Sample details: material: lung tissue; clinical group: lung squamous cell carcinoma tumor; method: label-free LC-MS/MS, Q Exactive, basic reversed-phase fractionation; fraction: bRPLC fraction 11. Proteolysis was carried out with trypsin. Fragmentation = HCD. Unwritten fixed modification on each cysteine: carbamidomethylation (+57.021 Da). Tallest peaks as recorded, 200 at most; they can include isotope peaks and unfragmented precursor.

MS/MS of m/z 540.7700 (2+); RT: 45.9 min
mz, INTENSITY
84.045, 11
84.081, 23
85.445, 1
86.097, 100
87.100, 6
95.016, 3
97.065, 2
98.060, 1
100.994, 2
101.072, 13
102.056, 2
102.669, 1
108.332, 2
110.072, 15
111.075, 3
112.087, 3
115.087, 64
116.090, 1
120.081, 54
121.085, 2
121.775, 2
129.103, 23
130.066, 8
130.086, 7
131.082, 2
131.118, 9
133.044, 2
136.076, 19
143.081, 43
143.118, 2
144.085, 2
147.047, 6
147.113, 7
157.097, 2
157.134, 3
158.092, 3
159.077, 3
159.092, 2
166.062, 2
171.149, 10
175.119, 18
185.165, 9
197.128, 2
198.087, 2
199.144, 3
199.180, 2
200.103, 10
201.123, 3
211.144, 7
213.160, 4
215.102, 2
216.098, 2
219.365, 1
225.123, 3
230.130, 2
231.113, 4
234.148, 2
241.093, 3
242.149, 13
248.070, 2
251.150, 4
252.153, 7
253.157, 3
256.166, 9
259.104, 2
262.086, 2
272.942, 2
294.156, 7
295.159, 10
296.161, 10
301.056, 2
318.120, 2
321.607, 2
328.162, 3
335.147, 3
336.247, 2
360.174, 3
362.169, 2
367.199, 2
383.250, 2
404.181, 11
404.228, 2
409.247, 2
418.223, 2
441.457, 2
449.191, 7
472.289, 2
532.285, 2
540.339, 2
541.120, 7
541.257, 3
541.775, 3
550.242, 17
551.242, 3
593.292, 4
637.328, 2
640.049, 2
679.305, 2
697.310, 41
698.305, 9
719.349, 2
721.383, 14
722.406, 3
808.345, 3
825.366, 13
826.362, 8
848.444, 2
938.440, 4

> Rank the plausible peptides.
[Carbamyl]-VLQFTNCR, probability 90%

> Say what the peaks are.
175.119: y1+; 335.147: y2+; 449.191: y3+; 550.242: y4+; 697.310: y5+; 825.366: y6+; 938.440: y7+; 143.081: b1+; 256.166: b2+; 158.092: y1-NH3+; 318.120: y2-NH3+; 679.305: y5-H2O+; 808.345: y6-NH3+; 404.181: y6-H2O++; 367.199: b3-NH3+; 115.087: a1+; 198.087: internal-TN-H2O; 216.098: internal-TN; 242.149: internal-LQ; 84.045: immonium Q-NH3; 86.097: immonium L/I; 101.072: immonium Q; 112.087: immonium R-NH3; 120.081: immonium F; 133.044: immonium C(cam); 87.100: immonium L/I M+1; 116.090: a1+ M+1; 121.085: immonium F M+1; 144.085: b1+ M+1; 551.242: y4+ M+1; 826.362: y6+ M+1

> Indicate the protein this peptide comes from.
N-acetylglucosamine-6-phosphate deacetylase (AMDHD2, Q9Y303), residues 12 to 19.

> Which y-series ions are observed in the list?
y1, y2, y3, y4, y5, y6 and y7.

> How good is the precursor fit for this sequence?
Theory gives m/z 540.7664; the error is then +6.7 ppm.

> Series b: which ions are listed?
b1 and b2.